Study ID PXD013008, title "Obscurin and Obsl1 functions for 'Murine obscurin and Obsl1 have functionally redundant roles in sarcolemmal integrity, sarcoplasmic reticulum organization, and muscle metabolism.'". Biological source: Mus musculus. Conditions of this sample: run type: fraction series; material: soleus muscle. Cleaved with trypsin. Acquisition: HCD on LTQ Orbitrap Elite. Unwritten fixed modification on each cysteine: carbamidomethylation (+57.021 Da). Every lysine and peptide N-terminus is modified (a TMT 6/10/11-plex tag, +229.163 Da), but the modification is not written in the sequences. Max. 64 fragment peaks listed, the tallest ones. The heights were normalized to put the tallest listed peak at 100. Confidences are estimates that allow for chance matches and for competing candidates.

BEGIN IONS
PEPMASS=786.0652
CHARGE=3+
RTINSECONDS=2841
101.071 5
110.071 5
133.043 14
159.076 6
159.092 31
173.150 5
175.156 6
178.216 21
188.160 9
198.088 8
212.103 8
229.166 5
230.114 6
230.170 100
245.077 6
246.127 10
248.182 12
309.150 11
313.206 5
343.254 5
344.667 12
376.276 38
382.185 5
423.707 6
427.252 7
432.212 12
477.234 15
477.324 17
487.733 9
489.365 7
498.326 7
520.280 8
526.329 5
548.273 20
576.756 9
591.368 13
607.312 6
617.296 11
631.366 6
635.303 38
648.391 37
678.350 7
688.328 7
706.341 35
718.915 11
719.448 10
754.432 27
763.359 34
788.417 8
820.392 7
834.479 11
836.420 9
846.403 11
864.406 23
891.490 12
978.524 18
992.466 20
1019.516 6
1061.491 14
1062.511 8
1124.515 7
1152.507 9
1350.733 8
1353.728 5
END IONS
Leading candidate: SCASAGTQCLISGWGNTK
Probability correct: 0.99
Runners-up: none found
Mods: only the fixed ones
Chemical formula: C93[13C]8H164N26[15N]2O32S2
Share of listed intensity explained: 67%
Cleavages seen: 15 of 17
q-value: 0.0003
Cleavage: one end was not made by the enzyme
Order not fixed by the main ion series: S1-C2
Matched peaks:
  230.17 tag ion
  635.30 b4
  376.28 y1
  648.39 y4
  706.34 b5
  763.36 b6
  159.09 imm. W
  864.41 b7
  548.27 b3
  992.47 b8
  978.52 y7
  477.32 y2
  477.23 b2
  133.04 imm. C(cam)
  591.37 y3
  891.49 y6
  834.48 y5
  846.40 b7-18
  617.30 b4-18
  836.42 a7
  1152.51 b9
  212.10 internal-TQ-18
  788.42 y12-18^2
  520.28 a3
  688.33 b5-18
  678.35 a5
  631.37 y4-17
  230.11 internal-TQ
  607.31 a4
  159.08 internal-AS
  101.07 imm. Q